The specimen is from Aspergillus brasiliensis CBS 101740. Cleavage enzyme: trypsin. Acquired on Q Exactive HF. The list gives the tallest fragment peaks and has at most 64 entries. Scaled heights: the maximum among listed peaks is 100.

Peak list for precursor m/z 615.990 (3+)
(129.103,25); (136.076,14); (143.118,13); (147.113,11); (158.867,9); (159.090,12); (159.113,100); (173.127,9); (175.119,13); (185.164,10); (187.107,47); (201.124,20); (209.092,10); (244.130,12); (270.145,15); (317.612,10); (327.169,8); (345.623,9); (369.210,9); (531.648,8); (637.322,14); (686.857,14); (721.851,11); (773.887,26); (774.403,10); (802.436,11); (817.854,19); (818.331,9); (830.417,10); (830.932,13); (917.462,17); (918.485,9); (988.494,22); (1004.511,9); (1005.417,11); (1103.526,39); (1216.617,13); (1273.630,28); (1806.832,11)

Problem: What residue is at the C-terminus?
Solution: K = lysine.

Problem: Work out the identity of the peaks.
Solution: 129.103 y1-H2O | 147.113 y1 | 159.113 a2 | 173.127 internal LS-CO | 187.107 b2 | 201.124 internal LS | 244.130 internal SVG | 369.210 b4-H2O | 637.322 y11^2 | 686.857 y12^2 | 721.851 y13-NH3^2 | 773.887 y14^2 | 802.436 y6 | 830.417 y15^2 | 917.462 y7 | 988.494 y8 | 1103.526 y9 | 1216.617 y10 | 1273.630 y11

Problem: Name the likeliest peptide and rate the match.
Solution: SVLSSVGIDADEERLQK
Probability: 0.99
Competing matches: none

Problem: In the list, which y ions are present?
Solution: y1, y6, y7, y8, y9, y10, y11, y12, y14 and y15.

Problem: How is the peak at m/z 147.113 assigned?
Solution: The peak at m/z 147.113 is the ion y1, which here means the last residue (K), charge 1+.